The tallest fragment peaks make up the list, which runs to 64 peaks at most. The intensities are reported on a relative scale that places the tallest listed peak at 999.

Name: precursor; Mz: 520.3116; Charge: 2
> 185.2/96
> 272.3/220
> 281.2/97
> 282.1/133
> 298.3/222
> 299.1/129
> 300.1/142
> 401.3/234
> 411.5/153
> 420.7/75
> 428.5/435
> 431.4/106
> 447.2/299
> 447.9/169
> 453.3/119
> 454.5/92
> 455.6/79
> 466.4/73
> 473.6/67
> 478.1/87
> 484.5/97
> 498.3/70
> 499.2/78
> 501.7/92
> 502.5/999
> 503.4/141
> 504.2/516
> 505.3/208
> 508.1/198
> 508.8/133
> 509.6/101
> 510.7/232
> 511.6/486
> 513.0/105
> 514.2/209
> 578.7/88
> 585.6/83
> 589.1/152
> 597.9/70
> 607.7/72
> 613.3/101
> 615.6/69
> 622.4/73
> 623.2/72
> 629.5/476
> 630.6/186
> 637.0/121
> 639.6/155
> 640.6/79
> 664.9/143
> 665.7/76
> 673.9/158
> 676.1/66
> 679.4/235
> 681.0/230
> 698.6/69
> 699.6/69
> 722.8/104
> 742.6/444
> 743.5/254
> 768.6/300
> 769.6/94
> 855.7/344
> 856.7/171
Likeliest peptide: ALLLDLEPR
Confidence: very strong
Modified residues: none | Chemical formula: C47H82N12O14 | Monoisotopic mass: 1038.6073 Da | Precursor mass error: +1.3 ppm | Explained intensity: 39% | Bond coverage: 5 of 8 | Precursor neutral mass: 1038.609 Da | Order not fixed by the main ion series: A1-L2, D5-L6, P8-R9
Peak annotations: 272.3 y2, 401.3 y3, 629.5 y5, 742.6 y6, 855.7 y7, 428.5 y7 2+, 185.2 b2, 298.3 b3, 411.5 b4, 639.6 b6, 768.6 b7, 511.6 prec-H2O 2+, 630.6 y5 isotope, 640.6 b6 isotope, 743.5 y6 isotope, 769.6 b7 isotope, 856.7 y7 isotope

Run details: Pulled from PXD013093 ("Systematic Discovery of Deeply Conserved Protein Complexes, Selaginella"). Organism of origin: Selaginella moellendorffii. Recorded for this sample: run type: fraction series; material: green tissue; extract: native protein extract, size exclusion chromatography; fraction: SEC fraction 23. The sample was digested using trypsin. Note that the instrument was Orbitrap Fusion Lumos. Expect fragment mass errors of up to 0.5 m/z.